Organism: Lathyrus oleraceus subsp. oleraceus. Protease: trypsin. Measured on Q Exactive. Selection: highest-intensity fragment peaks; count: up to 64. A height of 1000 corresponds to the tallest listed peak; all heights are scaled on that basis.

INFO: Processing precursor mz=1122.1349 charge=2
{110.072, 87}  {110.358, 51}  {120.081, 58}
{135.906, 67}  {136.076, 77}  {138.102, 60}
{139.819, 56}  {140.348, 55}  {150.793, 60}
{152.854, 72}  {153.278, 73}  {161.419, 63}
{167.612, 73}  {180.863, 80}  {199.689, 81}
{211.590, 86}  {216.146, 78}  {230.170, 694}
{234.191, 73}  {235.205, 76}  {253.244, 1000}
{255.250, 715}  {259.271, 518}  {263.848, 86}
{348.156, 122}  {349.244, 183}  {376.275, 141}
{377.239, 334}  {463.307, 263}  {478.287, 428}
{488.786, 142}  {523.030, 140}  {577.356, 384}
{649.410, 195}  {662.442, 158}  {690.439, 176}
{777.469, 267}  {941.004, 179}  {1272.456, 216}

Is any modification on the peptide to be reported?
Yes, the peptide carries a TMT 6/10/11-plex tag on the N-terminus and a TMT 6/10/11-plex tag on K16.

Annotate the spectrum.
376.275 is y(1); 463.307 is y(2); 649.410 is y(4); 377.239 is b(1); 478.287 is b(2); 577.356 is b(3); 690.439 is b(4); 777.469 is b(5); 349.244 is a(1); 662.442 is a(4); 120.081 is immonium F; 230.170 is whole tag

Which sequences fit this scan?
{"(+229.16)-FTVLSFLEALEDSVSK(+229.16)": 0.99}

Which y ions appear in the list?
y1, y2 and y4.

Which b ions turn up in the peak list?
b1, b2, b3, b4 and b5.

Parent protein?
Regulatory particle non-ATPase (KIW84_070623, A0A9D4ZTU3, Pisum sativum), residues 278 to 293.